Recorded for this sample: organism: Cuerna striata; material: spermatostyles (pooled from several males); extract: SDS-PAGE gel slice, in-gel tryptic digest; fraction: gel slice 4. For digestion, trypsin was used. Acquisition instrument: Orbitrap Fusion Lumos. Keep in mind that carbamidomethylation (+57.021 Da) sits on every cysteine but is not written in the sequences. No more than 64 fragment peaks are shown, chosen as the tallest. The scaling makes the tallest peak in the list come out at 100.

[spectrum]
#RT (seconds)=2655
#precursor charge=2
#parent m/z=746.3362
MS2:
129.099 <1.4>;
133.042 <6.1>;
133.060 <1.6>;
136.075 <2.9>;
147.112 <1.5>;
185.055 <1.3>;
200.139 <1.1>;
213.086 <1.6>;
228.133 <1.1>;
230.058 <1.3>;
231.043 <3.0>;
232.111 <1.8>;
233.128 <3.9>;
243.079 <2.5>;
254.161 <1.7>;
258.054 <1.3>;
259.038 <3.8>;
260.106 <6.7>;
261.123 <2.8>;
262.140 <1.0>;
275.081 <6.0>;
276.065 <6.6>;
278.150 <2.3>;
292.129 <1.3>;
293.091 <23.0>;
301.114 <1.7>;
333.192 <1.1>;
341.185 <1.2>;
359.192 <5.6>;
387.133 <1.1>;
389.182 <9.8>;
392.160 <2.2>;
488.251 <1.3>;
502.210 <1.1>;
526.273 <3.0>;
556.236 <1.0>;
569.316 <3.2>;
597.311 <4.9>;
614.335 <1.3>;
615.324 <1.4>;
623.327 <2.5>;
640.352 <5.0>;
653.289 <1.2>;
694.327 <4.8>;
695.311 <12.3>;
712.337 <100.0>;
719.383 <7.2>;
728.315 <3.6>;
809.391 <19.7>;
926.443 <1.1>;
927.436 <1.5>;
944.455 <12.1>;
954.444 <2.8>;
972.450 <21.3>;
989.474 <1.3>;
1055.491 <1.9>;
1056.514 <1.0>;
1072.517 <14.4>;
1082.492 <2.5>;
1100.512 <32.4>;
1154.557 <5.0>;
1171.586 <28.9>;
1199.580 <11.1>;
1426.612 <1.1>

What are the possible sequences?
RPSANADPYQVCN
Conf.: firm
Other possibilities: none found

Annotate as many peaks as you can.
133.060 y1, 293.091 y2, 392.160 y3, 254.161 b2, 526.273 b5, 597.311 b6, 712.337 b7, 809.391 b8, 972.450 b9, 1100.512 b10, 1199.580 b11, 275.081 y2-H2O, 276.065 y2-NH3, 502.210 y4-H2O, 694.327 b7-H2O, 695.311 b7-NH3, 954.444 b9-H2O, 1082.492 b10-H2O, 569.316 a6, 944.455 a9, 1072.517 a10, 1171.586 a11, 200.139 int. QV-CO, 213.086 int. DP, 228.133 int. QV, 232.111 int. VC-CO, 233.128 int. PY-CO, 260.106 int. VC, 261.123 int. PY, 292.129 int. YQ, 301.114 int. NAD, 389.182 int. PYQ, 488.251 int. PYQV, 556.236 int. PSANAD, 133.042 immonium C(cam), 136.075 immonium Y

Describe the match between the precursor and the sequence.
The theoretical m/z is 746.3359, which gives an error of +0.4 ppm.